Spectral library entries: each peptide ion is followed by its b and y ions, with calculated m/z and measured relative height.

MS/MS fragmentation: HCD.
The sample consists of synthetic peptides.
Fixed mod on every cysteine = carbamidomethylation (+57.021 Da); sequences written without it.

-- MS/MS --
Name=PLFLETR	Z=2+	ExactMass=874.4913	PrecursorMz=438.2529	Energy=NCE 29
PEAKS
m=175.119 h=4 y1,
m=211.144 h=27 b2,
m=276.167 h=19 y2,
m=358.213 h=6 b3,
m=405.209 h=7 y3,
m=518.293 h=22 y4,
m=665.362 h=100 y5,
m=778.446 h=41 y6

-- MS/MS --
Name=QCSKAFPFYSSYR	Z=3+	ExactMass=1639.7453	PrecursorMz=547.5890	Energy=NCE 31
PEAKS
m=175.119 h=13 y1,
m=289.096 h=4 b2,
m=338.182 h=3 y2,
m=410.195 h=3 b7^2,
m=425.214 h=15 y3,
m=460.219 h=34 y7^2,
m=483.729 h=2 b8^2,
m=512.246 h=73 y4,
m=533.753 h=3 y8^2,
m=575.261 h=2 b5,
m=633.319 h=7 y10^2,
m=675.310 h=100 y5,
m=676.835 h=2 y11^2,
m=722.329 h=8 b6,
m=756.851 h=5 y12^2,
m=822.378 h=42 y6,
m=919.431 h=34 y7,
m=966.450 h=3 b8,
m=1066.499 h=3 y8,
m=1137.536 h=1 y9

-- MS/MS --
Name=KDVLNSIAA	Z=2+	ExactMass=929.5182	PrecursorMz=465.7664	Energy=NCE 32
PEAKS
m=161.092 h=85 y2,
m=244.129 h=8 b2,
m=285.666 h=2 b5^2,
m=329.182 h=9 b6^2,
m=343.198 h=8 b3,
m=456.282 h=14 b4,
m=570.325 h=17 b5,
m=657.357 h=100 b6,
m=770.441 h=35 b7,
m=841.478 h=9 b8

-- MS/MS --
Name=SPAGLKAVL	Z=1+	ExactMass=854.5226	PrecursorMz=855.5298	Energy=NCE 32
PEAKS
m=185.092 h=9 b2,
m=256.129 h=9 b3,
m=313.151 h=45 b4,
m=426.235 h=63 b5,
m=430.302 h=39 y4,
m=554.330 h=43 b6,
m=600.408 h=7 y6,
m=625.367 h=100 b7,
m=724.435 h=74 b8

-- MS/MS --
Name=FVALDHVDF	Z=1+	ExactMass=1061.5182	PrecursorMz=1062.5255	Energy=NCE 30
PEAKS
m=247.144 h=21 b2,
m=318.181 h=25 b3,
m=517.241 h=41 y4,
m=546.292 h=17 b5,
m=632.267 h=19 y5,
m=683.351 h=100 b6,
m=745.352 h=10 y6,
m=782.420 h=52 b7,
m=816.389 h=13 y7,
m=897.446 h=36 b8,
m=915.457 h=10 y8

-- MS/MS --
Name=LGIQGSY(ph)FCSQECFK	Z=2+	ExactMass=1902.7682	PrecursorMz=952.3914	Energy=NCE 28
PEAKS
m=147.113 h=10 y1,
m=171.113 h=9 b2,
m=284.197 h=32 b3,
m=294.181 h=27 y2,
m=412.255 h=34 b4,
m=454.212 h=43 y3,
m=583.254 h=37 y4,
m=798.345 h=47 y6,
m=799.339 h=30 b7,
m=810.797 h=25 y12^2,
m=867.339 h=12 y13^2,
m=958.376 h=42 y7,
m=1105.444 h=46 y8,
m=1106.438 h=26 b9,
m=1348.474 h=29 y9,
m=1435.506 h=15 y10,
m=1492.527 h=100 y11